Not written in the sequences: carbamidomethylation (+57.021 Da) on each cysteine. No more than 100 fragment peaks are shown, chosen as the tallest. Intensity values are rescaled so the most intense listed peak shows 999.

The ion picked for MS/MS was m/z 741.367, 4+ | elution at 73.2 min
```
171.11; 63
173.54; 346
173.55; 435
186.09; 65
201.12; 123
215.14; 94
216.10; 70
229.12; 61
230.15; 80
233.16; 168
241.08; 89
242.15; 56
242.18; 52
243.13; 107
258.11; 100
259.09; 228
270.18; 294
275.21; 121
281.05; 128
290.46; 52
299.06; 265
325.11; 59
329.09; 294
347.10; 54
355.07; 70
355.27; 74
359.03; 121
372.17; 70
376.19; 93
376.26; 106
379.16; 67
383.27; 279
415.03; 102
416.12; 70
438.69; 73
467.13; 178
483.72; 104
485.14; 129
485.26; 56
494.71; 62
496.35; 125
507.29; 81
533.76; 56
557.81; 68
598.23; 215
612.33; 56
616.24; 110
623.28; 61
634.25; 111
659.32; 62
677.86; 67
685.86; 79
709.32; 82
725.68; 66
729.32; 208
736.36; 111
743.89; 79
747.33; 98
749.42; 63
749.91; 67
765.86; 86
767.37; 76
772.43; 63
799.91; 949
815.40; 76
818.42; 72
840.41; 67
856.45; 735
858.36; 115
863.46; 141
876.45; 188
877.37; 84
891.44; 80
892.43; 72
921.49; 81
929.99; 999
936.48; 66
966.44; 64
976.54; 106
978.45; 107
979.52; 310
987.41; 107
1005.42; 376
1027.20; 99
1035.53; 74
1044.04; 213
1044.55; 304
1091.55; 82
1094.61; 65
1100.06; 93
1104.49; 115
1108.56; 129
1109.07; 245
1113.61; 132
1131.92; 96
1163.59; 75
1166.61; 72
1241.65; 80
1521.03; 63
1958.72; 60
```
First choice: EGCSSLLEEVFLDLEQHLNELMTKK
Match probability: 99%
Elemental formula: C128H208N32O44S2
Monoisotopic mass: 2961.4464 Da
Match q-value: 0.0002
From protein: Exocyst complex component 3 (Exoc3, Q6KAR6)
Taxon: Mus musculus
Order not shown by the fragments: E1-C3, S4-L6, D13-L14, E20-L21
Explained peaks:
ion	m/z
y2	275.21
y3	376.26
y4	507.29
y6	749.42
y7	863.46
y8	976.54
y9	1113.61
y10	1241.65
y11^2	685.86
y13^2	799.91
y14^2	856.45
y15^2	929.99
y16^2	979.52
y17^2	1044.04
y18^2	1108.56
b3	347.10
b6	634.25
b7	747.33
b9	1005.42
b10	1104.49
y10-H2O^2	612.33
y17-NH3^2	1035.53
y18-NH3^2	1100.06
b3-H2O	329.09
b4-H2O	416.12
b6-H2O	616.24
b7-H2O	729.32
b8-H2O	858.36
b9-H2O	987.41
int. SL	201.12
int. LE-CO	215.14
int. EV	229.12
int. TK	230.15
int. EE-H2O	241.08
int. LE	243.13
int. EQ	258.11
int. EE	259.09
int. LEE	372.17
int. EVF	376.19
int. LLEE	485.26
y17^2+i	1044.55
y18^2+i	1109.07

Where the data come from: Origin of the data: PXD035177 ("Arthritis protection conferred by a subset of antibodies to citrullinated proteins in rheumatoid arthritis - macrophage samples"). Source species: Mus musculus. The study tests whether monoclonal anti-citrullinated protein antibodies from rheumatoid arthritis patients are pathogenic or protective in mouse arthritis models. For this dataset, proteins from LPS-stimulated mouse macrophages were immunoprecipitated with biotinylated monoclonal antibodies (E4, the L2 antibody and the E4 mutant) to compare which proteins each antibody binds. Sample details: material: macrophage protein extract; treatment: LPS stimulation overnight; dose: 500 ng/ml LPS; extract: immunoprecipitation with biotinylated monoclonal antibody. The sample was digested using trypsin. Fragmentation by HCD; spectra measured on Orbitrap Fusion Lumos.